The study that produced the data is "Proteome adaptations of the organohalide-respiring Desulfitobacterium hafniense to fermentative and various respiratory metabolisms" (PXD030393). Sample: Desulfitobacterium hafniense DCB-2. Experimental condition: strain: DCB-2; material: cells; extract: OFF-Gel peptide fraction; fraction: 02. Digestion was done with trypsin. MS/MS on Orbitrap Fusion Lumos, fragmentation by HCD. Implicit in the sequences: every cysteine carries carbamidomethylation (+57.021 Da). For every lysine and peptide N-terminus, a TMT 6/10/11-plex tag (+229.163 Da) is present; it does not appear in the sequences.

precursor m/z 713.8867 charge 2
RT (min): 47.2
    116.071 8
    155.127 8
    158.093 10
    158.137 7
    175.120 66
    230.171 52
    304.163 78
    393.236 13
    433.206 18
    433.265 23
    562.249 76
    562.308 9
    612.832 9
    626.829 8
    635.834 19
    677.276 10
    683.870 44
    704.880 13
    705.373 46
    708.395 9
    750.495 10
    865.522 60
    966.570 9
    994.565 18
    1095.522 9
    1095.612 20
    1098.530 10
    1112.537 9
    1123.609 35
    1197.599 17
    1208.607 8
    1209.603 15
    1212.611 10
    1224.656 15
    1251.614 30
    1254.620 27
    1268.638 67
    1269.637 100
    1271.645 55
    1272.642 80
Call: YKDEEER, probability 0.99
PTMs: only the fixed ones; Calculated monoisotopic mass: 1425.7506 Da; Error: +5.8 ppm; Share of listed intensity explained: 49%; Bonds covered: 6 of 6; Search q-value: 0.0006; Protein: Oxidoreductase FAD/NAD(P)-binding domain protein (Dhaf_3502, B8FQ59); Protein positions: 262-268; Species: Desulfitobacterium hafniense; Measured neutral mass: 1425.759 Da; Order taken from the database: none
Fragment assignments:
158.09: y1-NH3
175.12: y1
230.17: whole tag
304.16: y2
393.24: b1
433.21: y3
562.25: y4
562.31: b5^2
626.83: b6^2
677.28: y5
704.88: prec-H2O^2
705.37: prec-NH3^2
750.50: b2
865.52: b3
966.57: a4
994.57: b4
1095.61: a5
1123.61: b5